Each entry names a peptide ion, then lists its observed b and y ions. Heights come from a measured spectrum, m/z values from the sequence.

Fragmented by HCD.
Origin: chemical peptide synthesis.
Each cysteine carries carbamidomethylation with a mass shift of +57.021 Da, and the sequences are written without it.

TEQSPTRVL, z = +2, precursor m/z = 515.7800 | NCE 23
132.102[4.9] <y1>;
231.098[79.4] <b2>;
231.170[10.2] <y2>;
293.190[8.2] <y5++>;
359.156[35.5] <b3>;
387.271[5.7] <y3>;
400.735[55.5] <y7++>;
446.188[32.8] <b4>;
450.233[23.5] <b8++>;
465.256[6.3] <y8++>;
488.319[3.9] <y4>;
543.241[0.6] <b5>;
585.372[96.8] <y5>;
644.289[1.4] <b6>;
672.404[100.0] <y6>;
800.462[95.4] <y7>;
899.458[5.5] <b8>;
929.505[1.7] <y8>

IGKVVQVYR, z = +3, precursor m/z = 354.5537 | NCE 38
175.119[65.7] <y1>;
338.182[31.8] <y2>;
398.276[7.6] <b4>;
437.251[27.5] <y3>;
565.309[39.8] <y4>;
664.378[100.0] <y5>;
763.446[75.4] <y6>

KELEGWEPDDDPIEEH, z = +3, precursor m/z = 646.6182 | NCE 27
156.077[10.9] <y1>;
258.145[2.0] <b2>;
279.150[0.2] <b5++>;
285.119[6.3] <y2>;
312.653[19.3] <y5++>;
370.167[2.3] <y6++>;
371.229[4.9] <b3>;
372.190[6.7] <b6++>;
414.162[8.0] <y3>;
436.711[2.0] <b7++>;
485.237[0.5] <b8++>;
500.271[8.4] <b4>;
527.246[5.0] <y4>;
533.720[100.0] <y9++>;
557.293[9.1] <b5>;
598.241[1.0] <y10++>;
624.299[39.6] <y5>;
706.304[0.3] <b12++>;
739.326[7.1] <y6>;
743.372[33.5] <b6>;
854.353[12.4] <y7>;
872.415[42.0] <b7>;
969.380[9.0] <y8>;
1066.432[28.5] <y9>;
1084.495[0.8] <b9>;
1199.521[0.5] <b10>;
1314.548[1.3] <b11>

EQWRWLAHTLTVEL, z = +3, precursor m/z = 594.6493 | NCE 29
132.102[100.0] <y1>;
261.145[9.5] <y2>;
554.278[15.0] <b8++>;
604.802[49.5] <b9++>;
661.344[27.7] <b10++>;
711.867[79.2] <b11++>;
761.402[22.2] <b12++>;
825.923[77.3] <b13++>;
899.452[5.4] <b6>;
970.489[10.6] <b7>;
1107.548[6.3] <b8>

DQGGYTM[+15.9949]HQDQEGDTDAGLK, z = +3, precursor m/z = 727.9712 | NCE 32
147.113[22.8] <y1>;
244.093[100.0] <b2>;
260.197[11.5] <y2>;
301.114[20.6] <b3>;
317.218[31.3] <y3>;
358.136[7.7] <b4>;
388.255[70.0] <y4>;
453.674[1.3] <b8++>;
503.282[10.8] <y5>;
517.703[2.0] <b9++>;
521.199[2.2] <b5>;
575.217[1.4] <b10++>;
604.330[34.4] <y6>;
622.247[2.2] <b6>;
707.316[31.2] <y13++>;
719.357[9.9] <y7>;
776.378[55.1] <y8>;
780.833[11.8] <y14++>;
831.357[21.4] <y15++>;
840.316[1.9] <b15++>;
905.421[26.3] <y9>;
912.889[8.6] <y16++>;
941.400[13.2] <y17++>;
969.910[68.9] <y18++>;
1033.480[10.6] <y10>;
1148.507[19.6] <y11>;
1276.565[11.9] <y12>;
1413.624[9.5] <y13>

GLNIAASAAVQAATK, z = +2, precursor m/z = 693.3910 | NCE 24
147.113[3.2] <y1>;
171.113[6.8] <b2>;
248.160[8.3] <y2>;
285.156[58.7] <b3>;
319.198[6.6] <y3>;
380.222[0.4] <y8++>;
390.235[10.0] <y4>;
398.240[28.9] <b4>;
469.277[23.4] <b5>;
518.293[12.4] <y5>;
540.314[20.7] <b6>;
551.317[0.5] <y12++>;
608.338[3.7] <y13++>;
617.362[15.1] <y6>;
627.346[8.9] <b7>;
688.399[33.4] <y7>;
698.383[6.5] <b8>;
759.436[28.3] <y8>;
769.420[6.2] <b9>;
846.468[59.5] <y9>;
868.489[4.5] <b10>;
917.505[78.6] <y10>;
988.542[100.0] <y11>;
996.547[2.0] <b11>;
1067.584[1.9] <b12>;
1101.626[10.6] <y12>;
1138.621[2.0] <b13>;
1215.669[2.1] <y13>;
1239.669[1.3] <b14>

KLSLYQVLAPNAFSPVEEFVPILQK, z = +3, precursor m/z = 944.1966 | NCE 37
147.113[7.6] <y1>;
242.186[2.2] <b2>;
275.171[17.5] <y2>;
299.700[0.3] <y5++>;
329.218[2.5] <b3>;
367.216[1.9] <b6++>;
388.255[36.9] <y3>;
416.750[2.4] <b7++>;
442.302[4.6] <b4>;
501.340[3.9] <y4>;
508.811[0.6] <b9++>;
598.392[100.0] <y5>;
605.366[5.8] <b5>;
649.871[5.6] <y11++>;
649.877[5.6] <b12++>;
697.461[11.1] <y6>;
733.424[7.7] <b6>;
815.454[1.8] <b15++>;
832.493[13.2] <b7>;
844.529[7.1] <y7>;
945.577[10.7] <b8>;
973.572[4.9] <y8>;
1016.614[25.1] <b9>;
1102.614[7.3] <y9>;
1201.683[2.2] <y10>;
1227.710[1.6] <b11>;
1298.735[9.0] <y11>;
1298.747[9.0] <b12>;
1385.767[2.5] <y12>;
1445.815[1.0] <b13>;
1532.836[1.7] <y13>;
1532.847[1.7] <b14>

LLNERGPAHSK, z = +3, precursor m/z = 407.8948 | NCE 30
147.113[7.5] <y1>;
227.175[6.6] <b2>;
234.145[30.1] <y2>;
371.204[7.6] <y3>;
376.712[3.5] <y7++>;
441.233[5.5] <y8++>;
498.254[100.0] <y9++>;
538.286[0.8] <b10++>;
539.294[1.2] <y5>;
554.797[89.0] <y10++>;
596.315[4.4] <y6>;
752.416[0.9] <y7>;
851.473[2.4] <b8>;
881.459[0.9] <y8>

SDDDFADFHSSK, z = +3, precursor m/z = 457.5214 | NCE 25
147.113[5.8] <y1>;
203.066[59.8] <b2>;
229.622[2.2] <y4++>;
234.145[4.5] <y2>;
303.156[17.3] <y5++>;
318.093[9.8] <b3>;
321.177[17.8] <y3>;
360.669[7.1] <y6++>;
396.188[25.6] <y7++>;
433.120[6.1] <b4>;
458.236[20.9] <y4>;
469.722[54.3] <y8++>;
527.235[31.8] <y9++>;
580.189[2.6] <b5>;
584.749[100.0] <y10++>;
605.304[16.8] <y5>;
642.262[36.8] <y11++>;
651.226[1.0] <b6>;
720.331[36.2] <y6>;
766.253[1.3] <b7>;
791.368[43.4] <y7>;
938.437[10.0] <y8>;
1050.380[0.4] <b9>;
1053.464[2.5] <y9>;
1137.412[0.3] <b10>

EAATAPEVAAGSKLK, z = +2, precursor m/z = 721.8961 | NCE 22
147.113[2.4] <y1>;
201.087[6.1] <b2>;
260.197[1.9] <y2>;
272.124[10.4] <b3>;
373.172[12.4] <b4>;
388.292[0.9] <y3>;
444.209[32.0] <b5>;
475.324[0.9] <y4>;
500.295[14.5] <y10++>;
532.345[3.7] <y5>;
535.814[6.0] <y11++>;
586.338[13.4] <y12++>;
603.382[4.4] <y6>;
621.856[18.7] <y13++>;
648.843[1.1] <b14++>;
657.375[4.4] <y14++>;
670.304[0.9] <b7>;
674.420[7.1] <y7>;
769.373[1.8] <b8>;
773.488[3.3] <y8>;
840.410[1.5] <b9>;
902.531[1.6] <y9>;
911.447[1.0] <b10>;
999.583[100.0] <y10>;
1070.620[17.8] <y11>;
1171.668[8.6] <y12>;
1183.595[1.1] <b13>;
1242.705[2.7] <y13>;
1296.679[1.6] <b14>

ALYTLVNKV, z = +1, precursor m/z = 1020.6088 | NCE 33
185.128[42.8] <b2>;
348.192[52.5] <b3>;
449.239[100.0] <b4>;
459.293[38.3] <y4>;
562.324[49.7] <b5>

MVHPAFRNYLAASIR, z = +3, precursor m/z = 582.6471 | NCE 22
175.119[1.7] <y1>;
231.116[2.7] <b2>;
368.175[31.2] <b3>;
420.221[0.5] <b7++>;
446.272[1.0] <y4>;
465.228[0.4] <b4>;
477.242[0.4] <b8++>;
517.309[3.0] <y5>;
536.265[0.4] <b5>;
558.774[2.3] <b9++>;
605.838[1.2] <y10++>;
615.316[3.8] <b10++>;
630.393[1.1] <y6>;
641.357[3.5] <y11++>;
650.835[1.4] <b11++>;
686.353[0.4] <b12++>;
689.883[100.0] <y12++>;
729.869[1.1] <b13++>;
758.413[20.1] <y13++>;
793.457[0.5] <y7>;
807.947[2.5] <y14++>;
839.435[0.4] <b7>;
907.500[1.4] <y8>